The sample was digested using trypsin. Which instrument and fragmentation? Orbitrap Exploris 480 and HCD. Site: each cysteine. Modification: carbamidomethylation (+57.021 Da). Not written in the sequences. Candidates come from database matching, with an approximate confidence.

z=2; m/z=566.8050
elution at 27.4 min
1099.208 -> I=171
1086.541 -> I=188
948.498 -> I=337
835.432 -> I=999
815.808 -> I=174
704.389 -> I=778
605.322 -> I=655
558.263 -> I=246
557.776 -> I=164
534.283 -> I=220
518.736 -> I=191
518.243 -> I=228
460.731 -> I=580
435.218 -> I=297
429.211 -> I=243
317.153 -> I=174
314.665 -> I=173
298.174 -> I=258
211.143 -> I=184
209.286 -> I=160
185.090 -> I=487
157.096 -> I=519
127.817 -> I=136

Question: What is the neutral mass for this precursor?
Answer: Subtract 1.00728 from the m/z and multiply the result by 2: 1131.595 Da.

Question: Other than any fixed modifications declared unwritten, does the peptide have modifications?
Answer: The answer is no.

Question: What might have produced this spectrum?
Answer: SPIMVAVSSGGK (99%)

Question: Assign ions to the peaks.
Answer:
157.096: a2
185.090: b2
211.143: int PI
298.174: b3
429.211: b4
435.218: y5
534.283: y6
605.322: y7
704.389: y8
835.432: y9

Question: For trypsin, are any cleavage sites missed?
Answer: No missed sites.